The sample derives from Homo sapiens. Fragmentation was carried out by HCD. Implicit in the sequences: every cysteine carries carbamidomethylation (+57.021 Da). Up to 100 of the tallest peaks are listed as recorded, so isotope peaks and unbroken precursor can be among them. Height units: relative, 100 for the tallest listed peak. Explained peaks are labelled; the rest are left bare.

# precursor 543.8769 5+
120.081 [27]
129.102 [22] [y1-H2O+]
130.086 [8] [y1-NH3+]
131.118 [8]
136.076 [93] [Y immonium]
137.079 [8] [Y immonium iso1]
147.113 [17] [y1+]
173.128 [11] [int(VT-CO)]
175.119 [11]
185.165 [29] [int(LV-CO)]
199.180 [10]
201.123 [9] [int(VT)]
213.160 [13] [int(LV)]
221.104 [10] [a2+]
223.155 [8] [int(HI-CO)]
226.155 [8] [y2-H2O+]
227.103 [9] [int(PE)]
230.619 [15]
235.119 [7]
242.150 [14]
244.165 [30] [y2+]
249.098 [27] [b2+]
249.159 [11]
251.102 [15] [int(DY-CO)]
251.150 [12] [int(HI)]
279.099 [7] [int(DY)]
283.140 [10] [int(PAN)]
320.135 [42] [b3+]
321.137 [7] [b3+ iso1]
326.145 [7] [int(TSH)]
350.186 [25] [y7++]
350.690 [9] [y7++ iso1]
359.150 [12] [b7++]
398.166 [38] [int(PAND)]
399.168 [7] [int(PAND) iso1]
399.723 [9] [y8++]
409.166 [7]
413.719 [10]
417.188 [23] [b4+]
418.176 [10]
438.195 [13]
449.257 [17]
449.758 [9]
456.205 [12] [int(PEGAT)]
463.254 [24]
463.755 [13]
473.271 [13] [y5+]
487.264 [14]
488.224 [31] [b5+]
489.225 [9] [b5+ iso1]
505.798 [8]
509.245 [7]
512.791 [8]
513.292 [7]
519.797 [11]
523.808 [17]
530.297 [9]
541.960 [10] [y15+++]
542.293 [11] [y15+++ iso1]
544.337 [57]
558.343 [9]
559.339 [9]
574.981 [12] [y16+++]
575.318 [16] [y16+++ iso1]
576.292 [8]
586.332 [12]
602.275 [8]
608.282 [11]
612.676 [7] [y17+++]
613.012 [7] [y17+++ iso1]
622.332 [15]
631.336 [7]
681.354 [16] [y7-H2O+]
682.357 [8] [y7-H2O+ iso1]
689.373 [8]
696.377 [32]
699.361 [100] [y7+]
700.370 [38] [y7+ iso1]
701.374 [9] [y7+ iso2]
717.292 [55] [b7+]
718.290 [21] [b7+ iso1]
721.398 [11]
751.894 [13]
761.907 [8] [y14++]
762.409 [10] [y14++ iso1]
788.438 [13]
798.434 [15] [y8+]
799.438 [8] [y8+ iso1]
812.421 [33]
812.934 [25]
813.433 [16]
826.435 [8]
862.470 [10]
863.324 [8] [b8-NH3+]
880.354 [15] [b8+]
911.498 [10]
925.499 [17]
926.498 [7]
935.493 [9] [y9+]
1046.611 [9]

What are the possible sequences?
(-17.03)-QHAPANDYLVTSHIHLHVPEGATPK
Chance of being right: 0.99
Close rivals: -

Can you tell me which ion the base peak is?
The annotation at m/z 699.361 is y7+, which stands for the last 7 residues (PEGATPK), charge 1+.

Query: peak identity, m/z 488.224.
Identity of m/z 488.224: b5+ - the first 5 residues (QHAPA), charge 1+.

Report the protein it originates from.
Lon protease homolog, mitochondrial (LONP1, P36776), residues 827 to 851.